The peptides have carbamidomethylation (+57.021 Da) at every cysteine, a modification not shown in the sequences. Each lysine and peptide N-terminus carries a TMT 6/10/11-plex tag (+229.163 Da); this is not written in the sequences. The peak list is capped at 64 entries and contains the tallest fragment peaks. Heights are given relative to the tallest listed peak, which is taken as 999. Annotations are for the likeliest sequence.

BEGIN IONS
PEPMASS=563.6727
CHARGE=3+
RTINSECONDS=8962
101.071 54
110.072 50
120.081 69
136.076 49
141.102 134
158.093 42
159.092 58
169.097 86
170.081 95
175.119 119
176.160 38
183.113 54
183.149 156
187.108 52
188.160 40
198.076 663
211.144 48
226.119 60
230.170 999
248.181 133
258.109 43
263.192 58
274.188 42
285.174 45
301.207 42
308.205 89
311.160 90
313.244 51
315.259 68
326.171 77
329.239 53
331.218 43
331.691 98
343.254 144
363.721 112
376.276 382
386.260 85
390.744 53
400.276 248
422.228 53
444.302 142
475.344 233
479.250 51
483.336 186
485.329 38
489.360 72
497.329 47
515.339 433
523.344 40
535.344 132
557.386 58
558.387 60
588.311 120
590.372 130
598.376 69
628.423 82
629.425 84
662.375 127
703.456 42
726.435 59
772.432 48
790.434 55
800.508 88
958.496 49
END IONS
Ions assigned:
* 376.276 = y1
* 475.344 = y2
* 590.372 = y3
* 703.456 = y4
* 800.508 = y5
* 343.254 = b1
* 444.302 = b2
* 515.339 = b3
* 662.375 = b4
* 790.434 = b5
* 497.329 = b3-18
* 598.376 = b4-64
* 726.435 = b5-64
* 315.259 = a1
* 326.171 = internal-PLD
* 101.071 = imm(Q)
* 230.170 = tag ion
Ranking:
#1 ITAM(ox)QVPLDVK - 0.99
Modifications: oxidation on M4
Molecular formula: C70[13C]8H135N15[15N]2O21S
Matched intensity: 43%
Cleavages seen: 10 of 10
Protein: Nucleoid-associated protein (EHUX00137_LOCUS23690, A0A7S3SMZ7)
Protein positions: 132-142
Taxon: Emiliania huxleyi
Observed mass: 1687.996 Da
Residues whose order the peaks leave open: none

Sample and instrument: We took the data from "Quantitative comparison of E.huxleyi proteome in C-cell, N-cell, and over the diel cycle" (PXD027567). Taxonomy: Emiliania huxleyi. Digestion was done with trypsin. Instrument: Q Exactive HF; fragmentation: HCD.